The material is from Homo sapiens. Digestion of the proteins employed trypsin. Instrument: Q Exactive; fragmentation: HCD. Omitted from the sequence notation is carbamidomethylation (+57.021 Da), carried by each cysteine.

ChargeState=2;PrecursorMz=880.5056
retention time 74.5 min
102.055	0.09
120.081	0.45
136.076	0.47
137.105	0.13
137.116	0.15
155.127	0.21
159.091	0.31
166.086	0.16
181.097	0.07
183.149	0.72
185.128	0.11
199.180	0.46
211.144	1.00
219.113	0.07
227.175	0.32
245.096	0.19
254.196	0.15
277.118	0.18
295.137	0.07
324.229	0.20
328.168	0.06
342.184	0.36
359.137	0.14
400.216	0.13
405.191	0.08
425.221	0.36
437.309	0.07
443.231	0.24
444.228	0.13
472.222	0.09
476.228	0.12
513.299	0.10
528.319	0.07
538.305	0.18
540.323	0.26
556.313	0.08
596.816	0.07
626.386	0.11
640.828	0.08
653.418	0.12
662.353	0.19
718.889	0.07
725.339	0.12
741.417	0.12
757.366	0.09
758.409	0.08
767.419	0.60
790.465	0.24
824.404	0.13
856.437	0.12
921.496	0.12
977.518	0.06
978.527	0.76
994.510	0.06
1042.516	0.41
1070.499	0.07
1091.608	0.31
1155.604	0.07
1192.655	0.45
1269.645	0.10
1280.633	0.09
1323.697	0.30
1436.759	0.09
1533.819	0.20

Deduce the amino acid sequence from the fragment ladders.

Precursor: m/z 880.5056; charge: 2+; neutral mass: 1758.997 Da.

y fragments, read from the C-terminus, starting with one water and one proton (19.018):
y1 155.127: +136.109 = K(+8.01)
y2 254.196: +99.069 = V
y? 540.323: +286.127 = an open gap
y? 790.465: +250.142 = a gap that fits H + L/I (order open)
y? 921.496: +131.031 = M
y? 978.527: +57.031 = G
y? 1091.608: +113.081 = L/I
y? 1192.655: +101.047 = T
y? 1323.697: +131.042 = M
y? 1533.819: +210.122 = a gap that fits L/I + P (order open)
The gap from the last y ion to the whole peptide (MH+) is 226.18, which corresponds to tentatively L/I + L/I

b series, read from the N-terminus, beginning at a proton (1.007):
b2 227.175: +226.168 = tentatively L/I + L/I
b3 324.229: +97.054 = P
b4 437.309: +113.080 = L/I

Combined: {226.168}PLMTLGM{250.142}{286.127}VK[+8.0142]. These steps give only the mass of each gap. I and L are not distinguished.

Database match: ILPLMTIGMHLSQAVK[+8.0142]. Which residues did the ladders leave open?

226.168: IL, 226.168 by calculation
250.142: HL, 250.143 by calculation
286.127: SQA, 286.128 by calculation
Whole peptide: calculated 1758.998 Da, measured 1758.997.

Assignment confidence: 99%
Peak assignments: y9 (978.527), y14 2+ (767.419), a2 (199.180), y11 (1192.655), internal PLM (342.184), b2 (227.175), y10 (1091.608), y12 (1323.697), y5 (540.323), y7 (790.465), internal PLMT (443.231), y1 (155.127), b3 (324.229), y14 (1533.819), y12 2+ (662.353), y2 (254.196), y1-H2O (137.116), internal LSQA (400.216), y8 (921.496), y13 (1436.759), internal PLMTI (556.313), y14-H2O 2+ (758.409), y13 2+ (718.889), b4 (437.309)